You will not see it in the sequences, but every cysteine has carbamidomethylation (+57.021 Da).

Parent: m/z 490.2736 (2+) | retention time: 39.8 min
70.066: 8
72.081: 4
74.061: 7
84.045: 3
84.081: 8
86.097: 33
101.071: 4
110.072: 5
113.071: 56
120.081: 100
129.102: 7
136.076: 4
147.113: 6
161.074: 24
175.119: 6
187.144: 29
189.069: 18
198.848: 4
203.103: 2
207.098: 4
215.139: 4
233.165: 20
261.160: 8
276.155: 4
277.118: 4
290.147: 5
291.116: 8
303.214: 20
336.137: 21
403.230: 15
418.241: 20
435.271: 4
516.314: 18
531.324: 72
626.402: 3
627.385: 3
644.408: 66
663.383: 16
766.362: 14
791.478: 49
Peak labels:
K-NH3 immonium: 84.081
L/I immonium: 86.097
F immonium: 120.081
y1-H2O: 129.102
y1: 147.113
a2: 161.074
b2: 189.069
int FL-CO: 233.165
int FL: 261.160
y2: 303.214
b3: 336.137
y3: 418.241
y4: 531.324
y5-H2O: 626.402
y5-NH3: 627.385
y5: 644.408
y6: 791.478
Peptide call: GMFLIDRK
Estimated confidence: 99%
Competing matches: none close
PTMs: none | Molecular formula: C44H74N12O11S | Explained intensity: 67% | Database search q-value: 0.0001 | Source protein: Thioredoxin peroxidase (TPx-2, Q9Y0D3) | Location: 124-131

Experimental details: This sample is of Schistosoma mansoni origin. Recorded for this sample: material: esophageal fragment; time: adult, 45 days after mouse infection. For digestion, trypsin was used.